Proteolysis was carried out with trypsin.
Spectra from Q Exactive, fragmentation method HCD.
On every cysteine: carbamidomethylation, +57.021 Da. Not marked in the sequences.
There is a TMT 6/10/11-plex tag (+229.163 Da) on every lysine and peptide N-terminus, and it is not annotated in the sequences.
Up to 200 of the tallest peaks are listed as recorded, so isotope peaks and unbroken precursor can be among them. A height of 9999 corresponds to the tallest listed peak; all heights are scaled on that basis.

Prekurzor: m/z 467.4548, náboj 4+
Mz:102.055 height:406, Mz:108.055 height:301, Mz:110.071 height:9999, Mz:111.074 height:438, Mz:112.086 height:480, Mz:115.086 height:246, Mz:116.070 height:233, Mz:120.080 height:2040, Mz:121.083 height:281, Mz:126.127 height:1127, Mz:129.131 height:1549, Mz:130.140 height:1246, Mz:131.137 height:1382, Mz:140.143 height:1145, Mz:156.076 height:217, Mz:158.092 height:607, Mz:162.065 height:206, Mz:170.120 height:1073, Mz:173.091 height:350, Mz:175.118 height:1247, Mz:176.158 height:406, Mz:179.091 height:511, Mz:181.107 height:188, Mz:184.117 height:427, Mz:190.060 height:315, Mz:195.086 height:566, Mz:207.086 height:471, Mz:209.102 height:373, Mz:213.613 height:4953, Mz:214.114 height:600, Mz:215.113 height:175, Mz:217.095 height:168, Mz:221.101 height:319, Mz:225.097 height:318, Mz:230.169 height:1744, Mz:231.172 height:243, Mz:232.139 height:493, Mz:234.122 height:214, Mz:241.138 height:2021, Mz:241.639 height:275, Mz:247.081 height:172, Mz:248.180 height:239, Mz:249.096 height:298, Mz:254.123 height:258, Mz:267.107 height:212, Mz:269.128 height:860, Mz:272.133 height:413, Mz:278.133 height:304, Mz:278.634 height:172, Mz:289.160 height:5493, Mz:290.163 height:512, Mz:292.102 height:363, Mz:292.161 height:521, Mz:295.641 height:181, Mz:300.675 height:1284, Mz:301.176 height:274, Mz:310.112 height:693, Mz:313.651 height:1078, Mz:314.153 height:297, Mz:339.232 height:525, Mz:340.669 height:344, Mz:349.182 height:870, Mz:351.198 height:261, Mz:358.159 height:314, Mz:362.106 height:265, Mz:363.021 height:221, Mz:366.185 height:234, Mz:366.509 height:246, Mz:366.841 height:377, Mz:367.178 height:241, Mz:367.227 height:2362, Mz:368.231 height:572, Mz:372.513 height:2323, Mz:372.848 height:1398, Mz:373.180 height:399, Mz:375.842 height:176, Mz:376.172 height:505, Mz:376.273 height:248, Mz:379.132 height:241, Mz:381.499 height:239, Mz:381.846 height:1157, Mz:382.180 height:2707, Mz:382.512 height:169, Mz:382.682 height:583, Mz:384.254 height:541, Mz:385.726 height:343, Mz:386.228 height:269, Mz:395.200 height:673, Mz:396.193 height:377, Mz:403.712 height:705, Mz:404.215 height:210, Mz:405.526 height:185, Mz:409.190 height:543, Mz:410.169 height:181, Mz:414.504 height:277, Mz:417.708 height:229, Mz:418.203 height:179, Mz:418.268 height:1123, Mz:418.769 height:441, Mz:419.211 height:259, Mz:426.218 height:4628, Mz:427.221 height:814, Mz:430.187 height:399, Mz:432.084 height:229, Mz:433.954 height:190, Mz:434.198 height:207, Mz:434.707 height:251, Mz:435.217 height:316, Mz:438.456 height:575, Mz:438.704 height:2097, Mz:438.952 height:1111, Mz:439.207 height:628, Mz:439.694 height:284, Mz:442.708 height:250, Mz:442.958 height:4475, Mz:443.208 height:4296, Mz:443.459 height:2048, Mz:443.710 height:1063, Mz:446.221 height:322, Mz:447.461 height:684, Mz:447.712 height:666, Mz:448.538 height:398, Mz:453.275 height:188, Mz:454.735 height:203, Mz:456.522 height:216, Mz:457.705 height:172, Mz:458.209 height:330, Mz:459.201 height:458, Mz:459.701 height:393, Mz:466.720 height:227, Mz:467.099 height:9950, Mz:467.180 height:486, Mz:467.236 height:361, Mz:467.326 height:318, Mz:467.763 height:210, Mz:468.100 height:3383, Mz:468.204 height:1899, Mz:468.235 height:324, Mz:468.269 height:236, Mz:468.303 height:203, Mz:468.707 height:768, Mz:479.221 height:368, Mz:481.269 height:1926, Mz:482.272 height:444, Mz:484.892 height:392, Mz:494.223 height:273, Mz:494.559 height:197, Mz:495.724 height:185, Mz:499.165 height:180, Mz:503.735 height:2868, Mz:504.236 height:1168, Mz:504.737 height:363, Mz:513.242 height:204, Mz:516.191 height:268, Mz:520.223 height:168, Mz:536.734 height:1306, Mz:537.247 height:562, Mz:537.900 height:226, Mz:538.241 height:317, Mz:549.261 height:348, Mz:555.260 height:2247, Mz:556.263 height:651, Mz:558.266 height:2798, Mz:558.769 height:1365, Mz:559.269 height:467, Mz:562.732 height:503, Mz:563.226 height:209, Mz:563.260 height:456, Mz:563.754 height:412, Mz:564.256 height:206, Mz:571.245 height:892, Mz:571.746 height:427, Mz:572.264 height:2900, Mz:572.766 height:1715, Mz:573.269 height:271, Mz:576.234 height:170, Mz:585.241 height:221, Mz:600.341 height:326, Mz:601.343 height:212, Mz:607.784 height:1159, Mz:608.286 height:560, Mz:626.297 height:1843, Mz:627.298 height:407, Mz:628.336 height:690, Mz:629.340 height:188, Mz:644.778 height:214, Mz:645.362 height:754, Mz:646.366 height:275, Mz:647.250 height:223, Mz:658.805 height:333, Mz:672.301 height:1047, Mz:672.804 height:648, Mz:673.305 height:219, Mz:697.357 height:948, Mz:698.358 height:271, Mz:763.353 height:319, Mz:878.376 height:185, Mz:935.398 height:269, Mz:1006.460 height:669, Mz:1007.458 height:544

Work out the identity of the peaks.
175.118 (y1 +R) | 232.139 (y2 +G) | 289.160 (y3 +G) | 426.218 (y4 +H) | 213.613 (y4^2) | 555.260 (y5 +E) | 278.133 (y5^2) | 626.297 (y6 +A) | 313.651 (y6^2) | 763.353 (y7 +H) | 382.180 (y7^2) | 878.376 (y8 +D) | 439.694 (y8^2) | 935.398 (y9 +G) | 536.734 (y10^2 +H) | 358.159 (y10^3) | 367.227 (b1 +H) | 184.117 (b1^2) | 481.269 (b2 +N) | 241.138 (b2^2) | 628.336 (b3 +F) | 414.504 (b8^3) | 158.092 (y1-NH3) | 215.113 (y2-NH3) | 272.133 (y3-NH3) | 409.190 (y4-NH3) | 537.247 (y5-H2O) | 269.128 (y5-H2O^2) | 459.201 (y9-H2O^2) | 571.245 (y11-H3PO4^2) | 644.778 (y12-H3PO4^2) | 697.357 (b4-H3PO4) | 349.182 (b4-H3PO4^2) | 417.708 (b5-H3PO4^2) | 446.221 (b6-H3PO4^2) | 1006.460 (b7-H3PO4) | 503.735 (b7-H3PO4^2) | 572.264 (b8-H3PO4^2) | 607.784 (b9-H3PO4^2) | 672.301 (b10-H3PO4^2) | 339.232 (a1) | 453.275 (a2) | 600.341 (a3) | 442.958 (precursor-H3PO4^4) | 181.107 (HA-CO internal) | 195.086 (HG internal) | 209.102 (HA internal) | 249.096 (EH-H2O internal) | 267.107 (EH internal) | 310.112 (HGD internal) | 102.055 (immonium E) | 110.071 (immonium H) | 112.086 (immonium R-NH3) | 120.080 (immonium F) | 230.169 (cleaved tag) | 126.127 (reporter) | 129.131 (reporter) | 130.140 (reporter) | 131.137 (reporter) | 111.074 (immonium H isotope) | 121.083 (immonium F isotope) | 214.114 (y4^2 isotope) | 231.172 (cleaved tag isotope) | 241.639 (b2^2 isotope) | 278.634 (y5^2 isotope) | 290.163 (y3 isotope) | 314.153 (y6^2 isotope) | 368.231 (b1 isotope) | 382.682 (y7^2 isotope) | 427.221 (y4 isotope) | 443.208 (precursor-H3PO4^4 isotope) | 443.459 (precursor-H3PO4^4 2nd isotope) | 443.710 (precursor-H3PO4^4 3rd isotope) | 459.701 (y9-H2O^2 isotope) | 482.272 (b2 isotope) | 504.236 (b7-H3PO4^2 isotope) | 504.737 (b7-H3PO4^2 2nd isotope) | 556.263 (y5 isotope) | 571.746 (y11-H3PO4^2 isotope) | 572.766 (b8-H3PO4^2 isotope) | 573.269 (b8-H3PO4^2 2nd isotope) | 601.343 (a3 isotope) | 608.286 (b9-H3PO4^2 isotope) | 627.298 (y6 isotope) | 629.340 (b3 isotope) | 672.804 (b10-H3PO4^2 isotope) | 673.305 (b10-H3PO4^2 2nd isotope) | 698.358 (b4-H3PO4 isotope) | 1007.458 (b7-H3PO4 isotope)

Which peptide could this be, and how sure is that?
HNFS(ph)HGDHAEHGGR
Chance of being right: 0.99
Also possible: none